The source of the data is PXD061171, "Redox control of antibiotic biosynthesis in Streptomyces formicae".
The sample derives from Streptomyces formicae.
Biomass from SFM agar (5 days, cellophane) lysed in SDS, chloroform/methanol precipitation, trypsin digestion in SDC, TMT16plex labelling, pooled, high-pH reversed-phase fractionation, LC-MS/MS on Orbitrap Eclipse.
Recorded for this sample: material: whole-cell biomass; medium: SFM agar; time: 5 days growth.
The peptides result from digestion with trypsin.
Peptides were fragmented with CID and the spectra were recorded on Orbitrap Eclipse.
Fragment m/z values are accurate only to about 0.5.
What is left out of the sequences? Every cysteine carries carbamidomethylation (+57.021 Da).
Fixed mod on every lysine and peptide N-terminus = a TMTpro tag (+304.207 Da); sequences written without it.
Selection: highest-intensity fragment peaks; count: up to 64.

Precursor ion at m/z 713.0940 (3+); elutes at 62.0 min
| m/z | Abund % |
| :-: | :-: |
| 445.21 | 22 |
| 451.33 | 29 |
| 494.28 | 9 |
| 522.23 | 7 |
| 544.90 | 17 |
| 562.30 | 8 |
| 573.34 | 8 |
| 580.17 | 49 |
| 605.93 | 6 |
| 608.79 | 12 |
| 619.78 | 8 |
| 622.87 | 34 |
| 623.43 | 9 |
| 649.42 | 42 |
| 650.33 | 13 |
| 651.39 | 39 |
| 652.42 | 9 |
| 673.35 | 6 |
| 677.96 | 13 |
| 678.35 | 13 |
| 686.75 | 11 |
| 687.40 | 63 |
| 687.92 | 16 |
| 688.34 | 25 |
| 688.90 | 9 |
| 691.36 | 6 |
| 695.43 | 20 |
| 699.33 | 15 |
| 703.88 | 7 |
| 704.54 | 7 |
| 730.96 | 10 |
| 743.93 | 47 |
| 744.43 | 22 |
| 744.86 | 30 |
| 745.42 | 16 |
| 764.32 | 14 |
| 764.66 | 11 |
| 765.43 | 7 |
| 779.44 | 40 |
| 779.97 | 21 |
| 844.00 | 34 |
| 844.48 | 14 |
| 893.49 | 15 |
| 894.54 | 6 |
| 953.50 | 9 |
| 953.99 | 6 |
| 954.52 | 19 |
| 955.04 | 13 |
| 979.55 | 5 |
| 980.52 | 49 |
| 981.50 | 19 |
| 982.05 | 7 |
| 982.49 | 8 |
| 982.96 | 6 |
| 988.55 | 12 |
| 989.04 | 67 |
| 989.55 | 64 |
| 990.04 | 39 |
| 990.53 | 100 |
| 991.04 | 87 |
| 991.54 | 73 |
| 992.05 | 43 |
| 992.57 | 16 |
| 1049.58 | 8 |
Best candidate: SKYTGVELAEK (99%)
Calculated mass: 2136.2612 Da
Precursor error: -0.5 ppm
Intensity explained: 29%
Bond coverage: 8 of 10
Protein's organism: Streptomyces formicae
What each peak is:
* 451.33 = y1
* 494.28 = b3++
* 544.90 = b4++
* 562.30 = y2-H2O
* 573.34 = b5++
* 580.17 = y2
* 622.87 = b6++
* 651.39 = y3
* 652.42 = y3 isotope
* 687.40 = b7++
* 743.93 = b8++
* 764.32 = y4
* 779.44 = b9++
* 844.00 = b10++
* 893.49 = y5
* 894.54 = y5 isotope
* 1049.58 = y7